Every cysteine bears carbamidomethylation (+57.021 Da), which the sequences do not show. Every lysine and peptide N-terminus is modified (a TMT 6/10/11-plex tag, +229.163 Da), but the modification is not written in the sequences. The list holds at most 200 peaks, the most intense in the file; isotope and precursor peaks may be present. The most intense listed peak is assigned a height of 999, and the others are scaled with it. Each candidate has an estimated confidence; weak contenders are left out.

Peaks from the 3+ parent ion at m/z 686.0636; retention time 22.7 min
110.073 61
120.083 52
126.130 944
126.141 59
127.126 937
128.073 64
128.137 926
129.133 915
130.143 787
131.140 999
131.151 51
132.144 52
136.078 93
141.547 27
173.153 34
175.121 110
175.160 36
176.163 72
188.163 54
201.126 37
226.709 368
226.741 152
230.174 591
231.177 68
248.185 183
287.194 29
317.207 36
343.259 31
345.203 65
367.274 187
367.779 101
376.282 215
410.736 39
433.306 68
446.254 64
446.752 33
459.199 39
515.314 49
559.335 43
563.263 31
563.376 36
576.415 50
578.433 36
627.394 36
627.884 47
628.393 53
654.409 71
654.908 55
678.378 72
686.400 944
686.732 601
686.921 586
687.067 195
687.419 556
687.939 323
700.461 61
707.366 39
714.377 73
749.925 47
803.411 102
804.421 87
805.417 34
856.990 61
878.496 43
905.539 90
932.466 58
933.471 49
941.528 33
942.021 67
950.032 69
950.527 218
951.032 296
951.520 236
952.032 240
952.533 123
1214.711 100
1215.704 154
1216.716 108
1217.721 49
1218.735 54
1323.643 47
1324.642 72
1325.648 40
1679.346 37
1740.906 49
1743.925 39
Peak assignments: 376.282 -> y1, 367.274 -> y2^2, 627.394 -> y6^2, 345.203 -> b1, 446.254 -> b2, 559.335 -> b3, 803.411 -> b5, 932.466 -> b6, 1323.643 -> b9, 317.207 -> a1, 136.078 -> imm Y, 230.174 -> intact tag, 126.130 -> reporter ion, 127.126 -> reporter ion, 128.137 -> reporter ion, 129.133 -> reporter ion, 130.143 -> reporter ion, 131.140 -> reporter ion, 131.151 -> reporter ion, 132.144 -> reporter ion M+1, 231.177 -> intact tag M+1, 367.779 -> y2^2 M+1, 804.421 -> b5 M+1, 805.417 -> b5 M+2, 933.471 -> b6 M+1, 1324.642 -> b9 M+1, 1325.648 -> b9 M+2
Assignment: DTIEDEYLDKK (prob. 0.99)
PTMs: only the fixed ones
Chemical formula: C83[13C]12H153N16[15N]3O30
Error: +16.8 ppm
Intensity explained: 50%
Bonds covered: 7 of 10
Observed mass: 2055.169 Da
Order not shown by the fragments: E4-D5, Y7-D9

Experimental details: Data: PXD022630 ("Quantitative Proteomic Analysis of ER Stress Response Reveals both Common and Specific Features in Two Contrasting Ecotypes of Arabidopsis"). This sample is of Arabidopsis thaliana origin. Sample conditions: material: whole seedlings. The proteins had been digested by trypsin. How were the spectra acquired? On Q Exactive, using HCD.